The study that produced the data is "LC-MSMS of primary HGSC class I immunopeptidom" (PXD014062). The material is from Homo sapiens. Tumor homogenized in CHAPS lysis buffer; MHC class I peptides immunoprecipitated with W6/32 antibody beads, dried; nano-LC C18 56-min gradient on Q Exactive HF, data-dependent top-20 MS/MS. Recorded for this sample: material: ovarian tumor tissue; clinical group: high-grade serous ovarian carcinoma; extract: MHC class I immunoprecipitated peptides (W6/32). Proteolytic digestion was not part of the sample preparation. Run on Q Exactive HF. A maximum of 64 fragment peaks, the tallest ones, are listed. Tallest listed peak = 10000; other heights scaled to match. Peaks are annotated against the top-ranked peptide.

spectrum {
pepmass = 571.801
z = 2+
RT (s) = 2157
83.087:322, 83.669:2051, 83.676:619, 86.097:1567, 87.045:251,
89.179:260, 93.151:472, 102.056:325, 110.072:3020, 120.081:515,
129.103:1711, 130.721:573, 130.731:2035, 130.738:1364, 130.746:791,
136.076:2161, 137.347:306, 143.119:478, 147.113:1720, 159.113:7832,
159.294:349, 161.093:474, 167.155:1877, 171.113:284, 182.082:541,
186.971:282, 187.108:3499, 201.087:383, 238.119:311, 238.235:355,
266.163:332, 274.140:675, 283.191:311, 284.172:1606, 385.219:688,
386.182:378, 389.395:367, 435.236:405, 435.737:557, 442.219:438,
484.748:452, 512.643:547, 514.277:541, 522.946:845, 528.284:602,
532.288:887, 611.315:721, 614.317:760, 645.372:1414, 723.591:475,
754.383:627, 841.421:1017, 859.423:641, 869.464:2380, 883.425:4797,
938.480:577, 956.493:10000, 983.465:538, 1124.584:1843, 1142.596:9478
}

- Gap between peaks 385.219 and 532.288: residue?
  Gap: 147.069 | Match: phenylalanine (F) | Residue mass: 147.068

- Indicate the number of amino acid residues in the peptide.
  It has 10 residues.

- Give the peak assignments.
  147.113 y_1 +K
284.172 y_2 +H
385.219 y_3 +T
532.288 y_4 +F
645.372 y_5 +L
869.464 y_7 +SH
435.236 y_7 2+
956.493 y_8 +S
528.284 y_9 2+ +V
187.108 b_2 +SV
274.140 b_3 +S
611.315 b_6 +SHL
859.423 b_8 +FT
129.103 y_1-H2O
266.163 y_2-H2O
514.277 y_4-H2O
938.480 y_8-H2O
841.421 b_8-H2O
159.113 a_2
1142.596 precursor
386.182 internal FTH
86.097 immonium L/I
110.072 immonium H
120.081 immonium F

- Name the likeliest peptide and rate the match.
  - SVSSHLFTHK	99%

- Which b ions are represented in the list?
  b2, b3, b6 and b8.

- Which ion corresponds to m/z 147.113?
  The annotation at m/z 147.113 is y_1, which stands for the last residue (K), charge 1+.

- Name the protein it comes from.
  Zinc finger protein 697 (ZNF697, Q5TEC3), residues 419 to 428.